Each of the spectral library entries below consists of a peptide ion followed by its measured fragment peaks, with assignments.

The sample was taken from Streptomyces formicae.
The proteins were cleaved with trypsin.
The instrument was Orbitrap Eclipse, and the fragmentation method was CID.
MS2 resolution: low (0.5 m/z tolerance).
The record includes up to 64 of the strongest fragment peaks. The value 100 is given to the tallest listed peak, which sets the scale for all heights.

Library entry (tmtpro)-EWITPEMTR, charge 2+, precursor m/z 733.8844
{387.22, 4}
{406.28, 5} "a1"
{407.23, 26} "y3"
{434.30, 45} "b1"
{465.87, 5}
{530.75, 5}
{540.78, 14}
{616.28, 5} "y5-NH3"
{619.76, 5}
{620.41, 40} "b2"
{625.00, 9}
{633.26, 28} "y5"
{634.26, 5} "y5 13C"
{660.37, 4}
{673.33, 10}
{681.89, 5}
{689.48, 21}
{690.36, 22}
{690.96, 5}
{691.52, 4}
{693.61, 5}
{699.09, 7}
{705.47, 8} "a3"
{707.52, 34}
{707.98, 13}
{711.88, 35}
{712.52, 17}
{715.93, 12}
{716.39, 10} "y6-H2O or b3-NH3"
{717.43, 7}
{724.85, 39} "precursor-H2O(2+)"
{725.43, 7}
{790.38, 4}
{816.52, 8} "b4-H2O"
{830.71, 4}
{834.48, 46} "b4"
{847.47, 20} "y7"
{848.42, 4} "y7 13C"
{965.63, 4}
{1033.53, 71} "y8"
{1034.51, 16} "y8 13C"
{1060.56, 39} "b6"
{1061.50, 4} "b6 13C"
{1080.58, 10}
{1122.55, 6}
{1162.64, 7}
{1191.61, 10} "b7"
{1234.62, 6}
{1235.57, 6}
{1237.65, 11}
{1291.60, 5}
{1292.61, 14} "b8"
{1294.62, 5}
{1305.64, 13}
{1306.65, 100}
{1307.61, 43}
{1308.65, 27}
{1309.64, 51}
{1310.68, 46}
{1311.71, 65}
{1312.64, 45}
{1313.65, 9}
{1335.65, 5}
{1340.62, 5}
How sure: high

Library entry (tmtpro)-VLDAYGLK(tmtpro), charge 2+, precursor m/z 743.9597
{376.19, 7} "a1"
{404.31, 21} "b1"
{408.27, 6}
{451.30, 39} "y1"
{517.33, 7} "b2"
{560.26, 12}
{560.57, 9}
{564.37, 8} "y2"
{598.36, 6}
{621.44, 24} "y3"
{624.47, 6}
{632.38, 41} "b3"
{647.31, 8}
{655.48, 13}
{656.34, 11}
{695.11, 7}
{697.63, 7}
{698.05, 6}
{702.85, 14}
{703.74, 100}
{708.24, 9}
{708.66, 54}
{708.99, 44}
{709.49, 10}
{713.74, 10}
{716.44, 6}
{717.56, 6}
{719.51, 10}
{720.00, 21}
{726.35, 20}
{727.34, 8}
{728.93, 6}
{731.92, 7}
{734.92, 20} "precursor-H2O(2+)"
{784.46, 11} "y4"
{831.42, 8}
{832.35, 12}
{855.49, 43} "y5"
{866.48, 22} "b5"
{889.38, 7}
{923.65, 11} "b6"
{927.44, 14}
{936.48, 11}
{970.57, 16} "y6"
{999.58, 6}
{1015.43, 7}
{1015.97, 7}
{1035.11, 8}
{1035.48, 9}
{1036.00, 8}
{1036.52, 42} "b7"
{1037.10, 7}
{1037.72, 6}
{1083.69, 34} "y7"
{1084.61, 7} "y7 13C"
{1257.71, 9}
{1325.79, 25}
{1326.76, 35}
{1327.79, 16}
{1328.68, 19}
{1329.80, 26}
{1330.78, 23}
{1331.80, 25}
{1332.77, 13}
How sure: high

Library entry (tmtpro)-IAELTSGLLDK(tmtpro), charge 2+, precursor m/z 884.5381
{390.26, 10} "a1"
{418.33, 34} "b1"
{451.36, 59} "y1"
{489.28, 14} "b2"
{566.46, 37} "y2"
{589.32, 8}
{590.42, 9} "a3"
{618.36, 32} "b3"
{660.44, 11}
{661.42, 10}
{679.48, 26} "y3"
{697.39, 7}
{731.47, 32} "b4"
{732.31, 13} "b4 13C"
{763.39, 8}
{792.53, 7} "y4"
{818.93, 8}
{831.96, 9}
{832.58, 21} "b5"
{833.45, 9} "b5 13C"
{846.32, 6}
{847.18, 9}
{849.56, 56} "y5"
{850.19, 6}
{857.85, 7}
{858.20, 8}
{860.51, 15}
{861.39, 9}
{862.74, 11}
{866.46, 22}
{872.40, 11}
{875.49, 28} "precursor-H2O(2+)"
{896.44, 13}
{901.56, 7} "b6-H2O"
{919.52, 13} "b6"
{936.56, 32} "y6"
{976.62, 17} "b7"
{1032.04, 7}
{1037.65, 47} "y7"
{1089.66, 51} "b8"
{1118.60, 6}
{1150.66, 32} "y8"
{1151.69, 8} "y8 13C"
{1182.61, 9}
{1202.75, 32} "b9"
{1239.10, 11}
{1279.71, 26} "y9"
{1317.76, 100} "b10"
{1318.77, 10} "b10 13C"
{1350.80, 60} "y10"
{1351.67, 8} "y10 13C"
{1535.87, 10}
{1538.94, 13}
{1589.90, 7}
{1594.99, 7}
{1606.97, 26}
{1607.90, 47}
{1608.94, 20}
{1609.91, 15}
{1610.74, 9}
{1611.08, 12}
{1611.99, 34}
{1612.98, 51}
{1613.92, 25}
How sure: high

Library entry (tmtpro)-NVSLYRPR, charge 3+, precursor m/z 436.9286
{272.11, 6} "y2"
{283.27, 4}
{292.58, 5}
{294.19, 5}
{323.06, 7}
{327.47, 4}
{343.04, 6}
{353.34, 4}
{362.14, 4}
{385.65, 10}
{388.22, 5}
{393.20, 4}
{396.51, 7}
{396.90, 4}
{398.63, 12}
{399.12, 7}
{401.78, 6}
{402.19, 100}
{402.70, 6}
{408.62, 6}
{414.33, 4}
{415.92, 5}
{417.57, 10}
{418.06, 6}
{419.26, 16} "b1"
{422.85, 4}
{426.07, 4}
{426.69, 8}
{427.76, 5}
{428.31, 6} "y3"
{430.84, 13}
{431.25, 7}
{465.33, 6}
{490.72, 8}
{493.74, 57}
{494.30, 29}
{494.89, 10}
{499.34, 34}
{499.94, 25}
{518.33, 11} "b2"
{519.28, 9}
{548.75, 6}
{549.16, 5}
{565.89, 5}
{569.02, 4}
{574.32, 24}
{574.86, 45}
{575.33, 21}
{575.81, 19}
{576.35, 26}
{576.82, 20}
{577.29, 33} "a3"
{577.85, 29}
{578.39, 7}
{587.45, 5}
{589.33, 9}
{589.91, 6}
{591.33, 7} "y4"
{591.81, 10}
{592.34, 8}
{592.98, 5}
{597.25, 4}
{605.37, 7} "b3"
{687.37, 6}
How sure: fairly high